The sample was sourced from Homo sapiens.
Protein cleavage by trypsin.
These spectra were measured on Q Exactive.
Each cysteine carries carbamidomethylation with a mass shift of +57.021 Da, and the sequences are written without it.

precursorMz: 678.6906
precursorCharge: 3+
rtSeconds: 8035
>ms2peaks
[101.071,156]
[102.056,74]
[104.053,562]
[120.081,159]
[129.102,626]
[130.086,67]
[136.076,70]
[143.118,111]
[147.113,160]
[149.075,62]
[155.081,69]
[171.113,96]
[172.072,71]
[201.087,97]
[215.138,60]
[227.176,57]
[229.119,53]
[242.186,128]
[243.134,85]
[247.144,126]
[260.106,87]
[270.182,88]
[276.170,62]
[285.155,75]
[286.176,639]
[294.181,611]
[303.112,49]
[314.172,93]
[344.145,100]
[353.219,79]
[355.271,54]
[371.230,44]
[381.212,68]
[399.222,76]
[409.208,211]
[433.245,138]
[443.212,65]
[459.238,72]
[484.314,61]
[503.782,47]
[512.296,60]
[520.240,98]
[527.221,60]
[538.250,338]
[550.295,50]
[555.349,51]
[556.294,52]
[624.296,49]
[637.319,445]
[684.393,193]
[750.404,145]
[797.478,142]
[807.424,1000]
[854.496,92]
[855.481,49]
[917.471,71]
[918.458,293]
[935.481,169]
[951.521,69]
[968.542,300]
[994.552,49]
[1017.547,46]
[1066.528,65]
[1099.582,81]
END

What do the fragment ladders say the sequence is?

The uncharged mass of the precursor at m/z 678.6906 (3+) is 2033.050 Da.

Start at 19.018 (water plus a proton) and follow the y series from the C-terminus:
y1 147.113: +128.095 = K
y2 294.181: +147.068 = F
y3 409.208: +115.027 = D
y4 538.250: +129.042 = E
y5 637.319: +99.069 = V
y6 750.404: +113.085 = L/I
y7 807.424: +57.020 = G
y8 935.481: +128.057 = Q
y9 1066.528: +131.047 = M
Between the last y ion and the whole peptide (MH+): 967.53 = an unresolved gap

Here is the b series, read from the N-terminus and starting from a proton (1.007):
b2 242.186: +241.179 = a gap, perhaps K + L/I
b3 355.271: +113.085 = L/I
b4 484.314: +129.043 = E
b5 555.349: +71.035 = A
b6 684.393: +129.044 = E
b7 797.478: +113.085 = L/I
b8 854.496: +57.018 = G
b9 968.542: +114.046 = N
b10 1099.582: +131.040 = M

Combined: <gap 241.179>LEAELGNMQGLVEDFK. These steps give only the mass of each gap. I and L are not distinguished.

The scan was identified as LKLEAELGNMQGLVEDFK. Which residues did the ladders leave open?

The gap of 241.179 is LK, calculated 241.179.
The whole peptide comes to 2033.050 Da, against 2033.050 measured.

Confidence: secure, 99%
Fragment assignments:
  807.424 y_7
  129.102 y_1-H2O
  294.181 y_2
  104.053 Imm-M
  637.319 y_5
  538.250 y_4
  968.542 b_9
  918.458 y_8-NH3
  409.208 y_3
  684.393 b_6
  935.481 y_8
  147.113 y_1
  120.081 Imm-F
  101.071 Imm-Q
  750.404 y_6
  797.478 b_7
  242.186 b_2
  143.118 internal LG-CO
  344.145 internal VED
  520.240 y_4-H2O
  201.087 internal EA
  171.113 internal LG
  314.172 internal LEA
  854.496 b_8
  270.182 internal GLV
  260.106 internal MQ
  243.134 internal LE
  1099.582 b_10
  353.219 internal KLE-H2O
  399.222 internal GLVE
  285.155 internal LGN
  102.056 Imm-E
  459.238 y_8-H2O 2+
  172.072 internal GN
  917.471 y_8-H2O
  951.521 b_9-NH3
  130.086 y_1-NH3
  1066.528 y_9
  443.212 internal LEAE
  276.170 y_2-H2O
  484.314 b_4
  215.138 internal LE-CO
  355.271 b_3
  229.119 internal VE
  555.349 b_5
  550.295 b_10 2+
  303.112 internal GNM
  371.230 internal KLE